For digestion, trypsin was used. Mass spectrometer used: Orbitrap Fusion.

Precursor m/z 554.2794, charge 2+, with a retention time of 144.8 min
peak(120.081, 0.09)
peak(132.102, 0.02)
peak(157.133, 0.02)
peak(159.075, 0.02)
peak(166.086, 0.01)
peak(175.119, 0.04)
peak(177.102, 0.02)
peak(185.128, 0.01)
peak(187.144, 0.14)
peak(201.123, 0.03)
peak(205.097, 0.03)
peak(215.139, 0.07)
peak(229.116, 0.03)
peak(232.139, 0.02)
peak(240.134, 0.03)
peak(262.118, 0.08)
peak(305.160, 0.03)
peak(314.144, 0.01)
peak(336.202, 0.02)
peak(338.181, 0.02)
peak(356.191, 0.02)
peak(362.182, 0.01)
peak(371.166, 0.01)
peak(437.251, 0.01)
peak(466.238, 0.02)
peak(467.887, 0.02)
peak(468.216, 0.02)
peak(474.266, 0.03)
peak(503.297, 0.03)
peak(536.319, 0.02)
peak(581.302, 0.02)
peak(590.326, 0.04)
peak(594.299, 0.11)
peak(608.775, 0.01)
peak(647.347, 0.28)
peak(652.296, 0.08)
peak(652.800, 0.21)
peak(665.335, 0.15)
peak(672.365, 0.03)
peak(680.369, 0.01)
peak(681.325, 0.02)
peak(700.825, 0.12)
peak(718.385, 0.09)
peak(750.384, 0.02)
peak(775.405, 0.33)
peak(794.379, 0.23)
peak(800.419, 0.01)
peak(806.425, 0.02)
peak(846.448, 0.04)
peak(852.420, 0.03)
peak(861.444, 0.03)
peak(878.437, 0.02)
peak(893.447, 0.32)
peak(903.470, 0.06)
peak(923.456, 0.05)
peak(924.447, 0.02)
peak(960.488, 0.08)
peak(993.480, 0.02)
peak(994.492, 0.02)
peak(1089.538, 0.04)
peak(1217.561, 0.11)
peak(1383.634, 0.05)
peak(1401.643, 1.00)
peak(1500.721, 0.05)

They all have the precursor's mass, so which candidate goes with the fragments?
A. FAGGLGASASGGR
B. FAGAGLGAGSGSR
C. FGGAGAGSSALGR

C, peptide FGGAGAGSSALGR. Matching b and y ions: 4 for A, 2 for B and 12 for C.

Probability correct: 0.99
Fragment matches: y1 = 175.12, y2 = 232.14, y5 = 503.30, y6 = 590.33, y7 = 647.35, y8 = 718.39, y9 = 775.41, y10 = 846.45, y11 = 903.47, y12 = 960.49, b2 = 205.10, b3 = 262.12, a2 = 177.10, Imm-F = 120.08